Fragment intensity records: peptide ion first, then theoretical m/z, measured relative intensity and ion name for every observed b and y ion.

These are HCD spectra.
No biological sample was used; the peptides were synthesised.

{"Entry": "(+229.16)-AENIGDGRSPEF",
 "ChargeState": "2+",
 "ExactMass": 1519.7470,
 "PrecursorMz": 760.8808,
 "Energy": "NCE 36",
 "mz_array": [166.086, 295.129, 301.207, 392.182, 430.250, 479.214, 521.778, 544.293, 565.294, 613.820, 635.315, 657.377, 678.341, 692.336, 714.398, 807.363, 829.425, 864.385, 886.447, 977.469, 1042.548, 1091.512, 1220.554],
 "intensity_array": [2, 3, 28, 32, 35, 10, 42, 52, 11, 2, 2, 24, 16, 100, 14, 4, 59, 12, 7, 6, 1, 11, 8],
 "annotation": ["y1", "y2", "b1", "y3", "b2", "y4", "b8++", "b3", "b9++", "b10++", "y5", "b4", "b11++", "y6", "b5", "y7", "b6", "y8", "b7", "y9", "b8", "y10", "y11"]}

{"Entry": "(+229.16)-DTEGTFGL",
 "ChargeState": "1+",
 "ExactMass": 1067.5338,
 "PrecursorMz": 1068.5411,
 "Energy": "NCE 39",
 "mz_array": [189.123, 336.192, 345.197, 446.245, 575.287, 632.309, 733.357, 880.425, 937.446],
 "intensity_array": [2, 2, 100, 40, 53, 46, 26, 5, 5],
 "annotation": ["y2", "y3", "b1", "b2", "b3", "b4", "b5", "b6", "b7"]}

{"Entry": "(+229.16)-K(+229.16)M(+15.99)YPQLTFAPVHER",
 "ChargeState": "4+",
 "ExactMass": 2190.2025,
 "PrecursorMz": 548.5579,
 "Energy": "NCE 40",
 "mz_array": [175.119, 221.114, 270.648, 294.218, 304.162, 319.174, 354.693, 367.735, 441.220, 449.267, 497.793, 540.289, 561.823, 587.428, 618.365, 637.342, 668.889, 708.379, 734.464, 742.423, 777.941, 855.447, 897.527, 956.495, 1069.579],
 "intensity_array": [30, 5, 2, 9, 10, 21, 4, 34, 36, 87, 5, 25, 100, 3, 32, 99, 19, 27, 2, 3, 1, 26, 3, 13, 3],
 "annotation": ["y1", "y3++", "y4++", "b1++", "y2", "y5++", "y6++", "b2++", "y3", "b3++", "b4++", "y4", "b5++", "b1", "b6++", "y5", "b7++", "y6", "b2", "b8++", "b9++", "y7", "b3", "y8", "y9"]}

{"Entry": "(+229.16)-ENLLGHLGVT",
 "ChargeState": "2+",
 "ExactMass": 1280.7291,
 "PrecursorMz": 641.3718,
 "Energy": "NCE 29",
 "mz_array": [110.071, 219.134, 359.213, 389.239, 447.256, 503.798, 526.298, 532.309, 581.843, 583.320, 586.340, 699.424, 756.445, 893.504],
 "intensity_array": [13, 2, 1, 4, 79, 45, 4, 100, 76, 4, 4, 9, 20, 11],
 "annotation": ["immonium H", "y2", "b1", "y4", "b6++", "b7++", "y5", "b8++", "b9++", "y6", "b3", "b4", "b5", "b6"]}

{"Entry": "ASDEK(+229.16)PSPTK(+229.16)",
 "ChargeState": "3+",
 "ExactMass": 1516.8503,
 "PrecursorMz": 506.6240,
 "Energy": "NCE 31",
 "mz_array": [159.076, 274.103, 287.692, 331.208, 376.276, 379.734, 380.706, 403.146, 429.232, 472.748, 477.323, 558.363, 574.376, 622.884, 661.408, 680.398, 758.461, 760.404, 857.457, 944.489],
 "intensity_array": [14, 5, 60, 5, 25, 22, 9, 3, 7, 8, 16, 17, 100, 6, 25, 11, 77, 52, 6, 6],
 "annotation": ["b2", "b3", "y3++", "y4++", "y1", "y5++", "b5++", "b4", "b6++", "b7++", "y2", "y6++", "y3", "y7++", "y4", "y8++", "y5", "b5", "b6", "b7"]}

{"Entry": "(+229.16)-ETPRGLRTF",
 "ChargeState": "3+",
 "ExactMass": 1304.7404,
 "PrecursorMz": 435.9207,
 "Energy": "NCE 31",
 "mz_array": [166.086, 267.134, 357.211, 359.213, 423.235, 423.751, 442.264, 460.260, 474.275, 536.319, 593.341],
 "intensity_array": [40, 14, 25, 64, 10, 19, 29, 100, 30, 10, 91],
 "annotation": ["y1", "y2", "b4++", "b1", "y3", "y7++", "b6++", "b2", "y8++", "y4", "y5"]}

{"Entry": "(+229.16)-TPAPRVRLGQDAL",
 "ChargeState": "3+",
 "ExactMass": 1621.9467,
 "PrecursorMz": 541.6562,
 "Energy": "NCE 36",
 "mz_array": [132.102, 203.139, 331.218, 376.734, 499.308, 562.830, 589.372, 646.875, 710.915, 871.500],
 "intensity_array": [80, 40, 100, 50, 90, 10, 50, 70, 30, 20],
 "annotation": ["y1", "y2", "b1", "b5++", "b3", "y10++", "b9++", "y12++", "b11++", "y8"]}

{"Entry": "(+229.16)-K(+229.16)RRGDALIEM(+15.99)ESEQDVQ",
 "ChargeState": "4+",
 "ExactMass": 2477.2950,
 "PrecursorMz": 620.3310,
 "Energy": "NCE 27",
 "mz_array": [147.076, 246.145, 536.343, 592.006, 621.017, 664.031, 706.717, 745.060, 778.083, 1117.086],
 "intensity_array": [35, 4, 2, 4, 11, 8, 8, 100, 39, 4],
 "annotation": ["y1", "y2", "b5++", "b11+++", "b12+++", "b13+++", "b14+++", "b15+++", "b16+++", "b15++"]}

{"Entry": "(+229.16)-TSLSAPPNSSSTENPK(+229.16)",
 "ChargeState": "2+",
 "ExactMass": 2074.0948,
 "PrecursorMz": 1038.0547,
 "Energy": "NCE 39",
 "mz_array": [331.218, 376.276, 418.250, 473.328, 531.334, 587.371, 618.366, 645.330, 689.403, 693.857, 716.414, 786.456, 904.494, 991.526, 997.552, 1078.558, 1084.584, 1171.616, 1192.601, 1258.648, 1289.653, 1386.706, 1457.743, 1488.738, 1544.775, 1602.781],
 "intensity_array": [16, 18, 32, 100, 35, 22, 85, 3, 55, 29, 9, 5, 8, 6, 3, 6, 2, 2, 4, 2, 9, 26, 2, 1, 2, 2],
 "annotation": ["b1", "y1", "b2", "y2", "b3", "y3", "b4", "y10++", "b5", "y11++", "y4", "b6", "y6", "y7", "b8", "y8", "b9", "b10", "y9", "b11", "y10", "y11", "y12", "b13", "y13", "b14"]}

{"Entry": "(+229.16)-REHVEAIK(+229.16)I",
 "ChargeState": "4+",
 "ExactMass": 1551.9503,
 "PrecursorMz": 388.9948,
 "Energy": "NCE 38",
 "mz_array": [132.102, 258.161, 294.166, 326.690, 376.224, 440.746, 474.626, 476.264, 489.360, 515.314, 532.806, 652.373, 880.484, 951.521],
 "intensity_array": [15, 4, 3, 24, 17, 100, 8, 43, 34, 3, 5, 5, 3, 2],
 "annotation": ["y1", "b2++", "b5+++", "b3++", "b4++", "b5++", "b8+++", "b6++", "y2", "b2", "b7++", "b3", "b5", "b6"]}

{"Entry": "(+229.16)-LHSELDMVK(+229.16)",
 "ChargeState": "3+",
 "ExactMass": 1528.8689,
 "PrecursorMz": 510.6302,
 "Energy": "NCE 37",
 "mz_array": [238.176, 240.660, 284.176, 343.254, 348.698, 376.276, 405.240, 462.753, 475.344, 480.313, 567.345, 606.385, 696.388, 721.412, 809.472, 834.496, 924.499, 963.538, 1055.539],
 "intensity_array": [1, 44, 38, 28, 62, 100, 13, 79, 75, 42, 16, 46, 31, 48, 4, 12, 20, 2, 3],
 "annotation": ["y2++", "b2++", "b3++", "b1", "b4++", "y1", "b5++", "b6++", "y2", "b2", "b3", "y3", "b4", "y4", "b5", "y5", "b6", "y6", "b7"]}

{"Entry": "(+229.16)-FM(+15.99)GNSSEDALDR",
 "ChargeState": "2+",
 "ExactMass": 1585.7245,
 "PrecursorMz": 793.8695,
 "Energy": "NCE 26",
 "mz_array": [175.119, 377.239, 474.267, 589.294, 998.445, 1063.465, 1113.472, 1184.509, 1210.500, 1412.620],
 "intensity_array": [73, 20, 100, 13, 13, 7, 53, 7, 7, 33],
 "annotation": ["y1", "b1", "y4", "y5", "b7", "y10", "b8", "b9", "y11", "b11"]}

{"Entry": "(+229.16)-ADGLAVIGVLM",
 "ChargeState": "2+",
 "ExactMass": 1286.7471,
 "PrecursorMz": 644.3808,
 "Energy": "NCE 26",
 "mz_array": [150.058, 263.142, 416.234, 419.232, 532.316, 586.340, 657.377, 756.445, 869.529, 926.551, 1025.619],
 "intensity_array": [7, 59, 2, 4, 6, 4, 24, 69, 28, 100, 67],
 "annotation": ["y1", "y2", "b2", "y4", "y5", "b4", "b5", "b6", "b7", "b8", "b9"]}

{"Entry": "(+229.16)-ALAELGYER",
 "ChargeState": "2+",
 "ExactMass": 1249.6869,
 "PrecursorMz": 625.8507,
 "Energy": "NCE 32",
 "mz_array": [175.119, 301.207, 304.162, 414.291, 485.328, 524.246, 614.371, 637.330, 727.455, 766.373, 784.477, 837.410, 947.540, 950.494, 1076.583],
 "intensity_array": [100, 39, 3, 25, 17, 10, 65, 38, 26, 7, 53, 26, 24, 31, 37],
 "annotation": ["y1", "b1", "y2", "b2", "b3", "y4", "b4", "y5", "b5", "y6", "b6", "y7", "b7", "y8", "b8"]}